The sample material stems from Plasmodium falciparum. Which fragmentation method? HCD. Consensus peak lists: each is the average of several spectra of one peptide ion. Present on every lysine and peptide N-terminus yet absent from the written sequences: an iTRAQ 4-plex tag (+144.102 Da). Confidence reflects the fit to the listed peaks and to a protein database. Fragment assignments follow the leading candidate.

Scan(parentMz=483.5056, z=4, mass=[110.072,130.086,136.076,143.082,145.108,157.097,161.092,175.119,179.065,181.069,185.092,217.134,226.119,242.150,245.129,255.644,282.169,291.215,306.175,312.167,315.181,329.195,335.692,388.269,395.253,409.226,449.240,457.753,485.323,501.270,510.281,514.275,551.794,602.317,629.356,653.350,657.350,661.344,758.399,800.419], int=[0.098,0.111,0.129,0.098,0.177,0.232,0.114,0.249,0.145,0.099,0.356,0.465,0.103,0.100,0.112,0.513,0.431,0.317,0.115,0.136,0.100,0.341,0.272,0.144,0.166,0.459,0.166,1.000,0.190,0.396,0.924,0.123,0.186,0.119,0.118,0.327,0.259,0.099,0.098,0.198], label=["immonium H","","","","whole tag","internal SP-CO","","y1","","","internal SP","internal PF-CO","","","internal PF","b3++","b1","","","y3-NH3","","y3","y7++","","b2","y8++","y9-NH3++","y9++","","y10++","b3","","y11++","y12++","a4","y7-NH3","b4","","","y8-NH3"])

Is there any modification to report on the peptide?
None to report.

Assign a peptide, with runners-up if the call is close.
{"HIDFATTSPFGGARPGR": 0.99}